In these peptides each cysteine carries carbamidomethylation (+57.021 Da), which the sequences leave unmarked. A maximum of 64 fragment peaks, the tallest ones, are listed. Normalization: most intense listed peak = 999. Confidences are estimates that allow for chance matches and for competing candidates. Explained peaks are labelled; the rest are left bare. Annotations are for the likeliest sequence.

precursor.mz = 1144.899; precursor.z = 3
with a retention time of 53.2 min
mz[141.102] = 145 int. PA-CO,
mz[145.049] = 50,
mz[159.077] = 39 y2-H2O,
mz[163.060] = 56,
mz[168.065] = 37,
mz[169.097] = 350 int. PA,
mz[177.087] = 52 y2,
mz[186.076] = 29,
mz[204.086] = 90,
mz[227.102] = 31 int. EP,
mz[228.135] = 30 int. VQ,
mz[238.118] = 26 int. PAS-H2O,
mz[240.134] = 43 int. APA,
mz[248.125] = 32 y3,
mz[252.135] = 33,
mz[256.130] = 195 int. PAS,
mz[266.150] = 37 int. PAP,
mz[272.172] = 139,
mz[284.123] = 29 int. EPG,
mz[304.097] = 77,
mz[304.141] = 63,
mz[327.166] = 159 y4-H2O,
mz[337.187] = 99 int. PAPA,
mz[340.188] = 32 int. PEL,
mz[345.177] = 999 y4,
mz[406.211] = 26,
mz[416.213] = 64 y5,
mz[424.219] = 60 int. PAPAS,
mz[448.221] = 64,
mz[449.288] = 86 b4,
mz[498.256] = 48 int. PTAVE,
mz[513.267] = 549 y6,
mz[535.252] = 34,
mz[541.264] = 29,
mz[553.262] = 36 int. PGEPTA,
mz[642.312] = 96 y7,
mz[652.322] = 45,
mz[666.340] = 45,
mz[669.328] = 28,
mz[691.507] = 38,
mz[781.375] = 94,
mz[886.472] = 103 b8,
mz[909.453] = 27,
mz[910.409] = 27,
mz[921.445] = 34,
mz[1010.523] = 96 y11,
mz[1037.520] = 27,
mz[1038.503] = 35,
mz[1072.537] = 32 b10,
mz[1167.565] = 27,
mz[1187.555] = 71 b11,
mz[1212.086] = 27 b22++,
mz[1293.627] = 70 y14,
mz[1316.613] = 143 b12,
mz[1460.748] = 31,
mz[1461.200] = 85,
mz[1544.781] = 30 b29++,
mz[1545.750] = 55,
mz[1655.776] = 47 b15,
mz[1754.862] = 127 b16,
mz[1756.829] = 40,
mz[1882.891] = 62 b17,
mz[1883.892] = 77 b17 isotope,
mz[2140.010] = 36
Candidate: VLVHPPQDGEDEPELVQKEPGEPTAVEPAPASA (confidence 0.99)
Share of listed intensity explained: 75%
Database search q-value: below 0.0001
Taxon: Bos taurus
Observed mass: 3431.675 Da
Stretches of unproven order: V1-H4, P5-D8, G9-E10, P13-L15, K18-E19, P20-E22, P23-V26, S32-A33

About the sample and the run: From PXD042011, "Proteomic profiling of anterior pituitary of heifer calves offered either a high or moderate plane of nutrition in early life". The biological source of the sample is Bos taurus. Sample conditions: material: anterior pituitary; time: 21 weeks of age. Enzyme: trypsin. Instrument used: Q Exactive HF. Fragmentation used: HCD.